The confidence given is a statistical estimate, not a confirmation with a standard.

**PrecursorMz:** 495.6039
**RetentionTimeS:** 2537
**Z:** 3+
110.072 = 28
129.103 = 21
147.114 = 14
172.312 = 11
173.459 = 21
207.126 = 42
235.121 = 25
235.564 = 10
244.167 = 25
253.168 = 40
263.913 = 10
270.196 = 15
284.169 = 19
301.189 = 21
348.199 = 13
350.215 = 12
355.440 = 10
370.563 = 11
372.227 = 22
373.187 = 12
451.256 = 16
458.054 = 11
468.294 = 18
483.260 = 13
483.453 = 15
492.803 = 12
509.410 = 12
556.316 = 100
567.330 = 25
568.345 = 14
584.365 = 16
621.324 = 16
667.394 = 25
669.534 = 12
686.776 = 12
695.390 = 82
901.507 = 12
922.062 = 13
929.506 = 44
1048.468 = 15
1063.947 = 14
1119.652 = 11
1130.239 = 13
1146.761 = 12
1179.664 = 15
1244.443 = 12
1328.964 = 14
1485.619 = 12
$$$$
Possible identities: {"LRPEAQPHPSAGPK": "99%"}
Chemical formula: C65H105N21O19
Calculated monoisotopic mass: 1483.7896 Da
Precursor mass error: +0.2 ppm
Bonds covered: 8 of 13
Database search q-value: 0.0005
Species: Homo sapiens
Ion assignments: {"110.072": "H immonium", "129.103": "y1-H2O", "147.114": "y1", "207.126": "int(PH-CO)", "235.121": "int(PH)", "244.167": "y2", "253.168": "b2-NH3", "270.196": "b2", "284.169": "b5++", "301.189": "y3", "348.199": "b6++", "372.227": "y4", "556.316": "y6", "567.330": "b5", "621.324": "b12++", "667.394": "a6", "695.390": "b6", "901.507": "a8", "929.506": "b8"}

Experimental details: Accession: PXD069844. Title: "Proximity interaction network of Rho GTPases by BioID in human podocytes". The sample was obtained from Homo sapiens. Sample details: material: immortalized podocytes, streptavidin pulldown; treatment: BioID bait Cdc42; genotype: nucleotide-free mutant. Peptides were produced with trypsin as the protease. Run on Orbitrap Fusion.